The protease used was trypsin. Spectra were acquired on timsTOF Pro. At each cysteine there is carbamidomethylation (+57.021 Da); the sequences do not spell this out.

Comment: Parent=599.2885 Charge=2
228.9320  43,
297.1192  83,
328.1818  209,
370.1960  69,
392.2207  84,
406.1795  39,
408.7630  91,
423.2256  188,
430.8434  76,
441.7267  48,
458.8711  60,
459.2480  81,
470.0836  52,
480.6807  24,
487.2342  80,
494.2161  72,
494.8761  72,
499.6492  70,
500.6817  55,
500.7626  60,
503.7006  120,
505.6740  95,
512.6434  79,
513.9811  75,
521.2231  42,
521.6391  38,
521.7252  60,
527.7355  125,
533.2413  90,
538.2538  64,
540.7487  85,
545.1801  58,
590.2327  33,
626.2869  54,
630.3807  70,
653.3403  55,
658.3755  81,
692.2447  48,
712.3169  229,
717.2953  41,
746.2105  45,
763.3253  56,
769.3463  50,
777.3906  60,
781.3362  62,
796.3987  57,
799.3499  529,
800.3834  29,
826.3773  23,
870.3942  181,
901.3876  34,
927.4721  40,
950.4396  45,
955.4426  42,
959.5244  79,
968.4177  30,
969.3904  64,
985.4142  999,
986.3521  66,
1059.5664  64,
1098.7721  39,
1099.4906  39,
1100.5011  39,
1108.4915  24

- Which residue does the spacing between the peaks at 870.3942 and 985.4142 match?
  Here the gap is 115.0200, a match for aspartate (D) with its residue mass of 115.0269.

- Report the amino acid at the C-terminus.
  R, that is, arginine.

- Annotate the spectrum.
  328.1818 → b(3)+
423.2256 → y(3)+
521.2231 → y(4)-NH3+
538.2538 → y(4)+
540.7487 → y(10)-H2O++
712.3169 → y(6)+
781.3362 → y(7)-H2O+
799.3499 → y(7)+
870.3942 → y(8)+
985.4142 → y(9)+

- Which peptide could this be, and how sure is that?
  VLDASSSDFTR, 0.99

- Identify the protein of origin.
  Ribosomal RNA processing 12 homolog (RRP12, A0A3Q1M070), residues 787 to 797.